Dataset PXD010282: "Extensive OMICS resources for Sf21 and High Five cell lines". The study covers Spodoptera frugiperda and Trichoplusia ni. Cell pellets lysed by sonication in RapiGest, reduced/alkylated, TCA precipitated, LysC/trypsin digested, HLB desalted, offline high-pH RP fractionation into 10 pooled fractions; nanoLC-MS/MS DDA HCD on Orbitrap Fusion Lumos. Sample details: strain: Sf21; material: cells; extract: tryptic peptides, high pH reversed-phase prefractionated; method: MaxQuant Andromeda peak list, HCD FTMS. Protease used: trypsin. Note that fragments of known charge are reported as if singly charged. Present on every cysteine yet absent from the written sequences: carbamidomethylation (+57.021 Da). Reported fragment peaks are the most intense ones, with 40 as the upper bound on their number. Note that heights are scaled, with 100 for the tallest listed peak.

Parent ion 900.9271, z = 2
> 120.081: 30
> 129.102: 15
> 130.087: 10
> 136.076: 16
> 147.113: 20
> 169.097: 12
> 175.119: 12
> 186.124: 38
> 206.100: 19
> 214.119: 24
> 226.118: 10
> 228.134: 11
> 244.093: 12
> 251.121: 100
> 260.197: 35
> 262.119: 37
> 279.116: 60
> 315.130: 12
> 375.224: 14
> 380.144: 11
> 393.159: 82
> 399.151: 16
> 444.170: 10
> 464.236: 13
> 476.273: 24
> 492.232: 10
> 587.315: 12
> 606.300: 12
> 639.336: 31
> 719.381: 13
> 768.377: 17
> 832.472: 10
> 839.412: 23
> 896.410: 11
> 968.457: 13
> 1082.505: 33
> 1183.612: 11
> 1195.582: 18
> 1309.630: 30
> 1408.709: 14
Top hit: MFNVNLNEAEYTDLK
Probability: 99%
Lower-ranked matches: none in contention
Theoretical neutral mass: 1799.8400 Da | Intensity explained: 85% | Bonds covered: 13 of 14 | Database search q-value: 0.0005 | Precursor neutral mass: 1799.840 Da | Stretches of unproven order: M1-F2
Marked peaks:
F immonium 120.081
y1-H2O 129.102
y1-NH3 130.087
Y immonium 136.076
y1 147.113
NV-CO internal 186.124
NV internal 214.119
NL internal 228.134
NE internal 244.093
a2 251.121
y2 260.197
FN internal 262.119
b2 279.116
NEA internal 315.130
y3 375.224
YTD internal 380.144
b3 393.159
NEAE internal 444.170
a4 464.236
y4 476.273
b4 492.232
y5 639.336
y6 768.377
y7 839.412
y8 968.457
y9 1082.505
y10 1195.582
y11 1309.630
y12 1408.709